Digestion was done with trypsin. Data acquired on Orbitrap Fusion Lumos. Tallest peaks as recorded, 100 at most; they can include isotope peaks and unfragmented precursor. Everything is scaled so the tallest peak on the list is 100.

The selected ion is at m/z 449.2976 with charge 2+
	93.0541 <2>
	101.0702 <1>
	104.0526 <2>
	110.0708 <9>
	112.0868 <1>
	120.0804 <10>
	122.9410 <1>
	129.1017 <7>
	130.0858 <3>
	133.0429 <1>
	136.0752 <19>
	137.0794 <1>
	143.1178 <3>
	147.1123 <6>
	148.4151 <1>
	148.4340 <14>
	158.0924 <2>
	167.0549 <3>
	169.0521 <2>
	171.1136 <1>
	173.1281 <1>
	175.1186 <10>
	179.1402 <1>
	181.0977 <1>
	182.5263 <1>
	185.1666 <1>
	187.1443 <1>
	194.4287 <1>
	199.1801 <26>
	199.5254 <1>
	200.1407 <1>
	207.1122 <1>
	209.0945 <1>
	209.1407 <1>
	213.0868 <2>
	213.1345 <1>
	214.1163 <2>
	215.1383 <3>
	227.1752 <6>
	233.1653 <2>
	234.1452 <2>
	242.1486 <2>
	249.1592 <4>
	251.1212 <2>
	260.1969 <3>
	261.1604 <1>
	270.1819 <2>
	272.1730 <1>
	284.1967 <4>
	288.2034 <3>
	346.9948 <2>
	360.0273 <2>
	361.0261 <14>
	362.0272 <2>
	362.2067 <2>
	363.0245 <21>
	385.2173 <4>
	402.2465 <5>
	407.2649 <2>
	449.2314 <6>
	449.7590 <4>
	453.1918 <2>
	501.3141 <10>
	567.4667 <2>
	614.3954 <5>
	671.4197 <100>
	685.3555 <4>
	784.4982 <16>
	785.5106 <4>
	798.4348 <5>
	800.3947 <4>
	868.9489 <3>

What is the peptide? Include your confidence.
1) LLGLVNLR 0.99

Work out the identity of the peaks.
112.0868 (immonium R-NH3) | 143.1178 (int. LG-CO) | 158.0924 (y1-NH3) | 171.1136 (int. LG) | 175.1186 (y1) | 199.1801 (a2) | 214.1163 (int. VN) | 227.1752 (b2) | 270.1819 (int. GLV) | 284.1967 (b3) | 288.2034 (y2) | 385.2173 (y3-NH3) | 402.2465 (y3) | 501.3141 (y4) | 614.3954 (y5) | 671.4197 (y6) | 784.4982 (y7)

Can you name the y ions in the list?
y1, y2, y3, y4, y5, y6 and y7.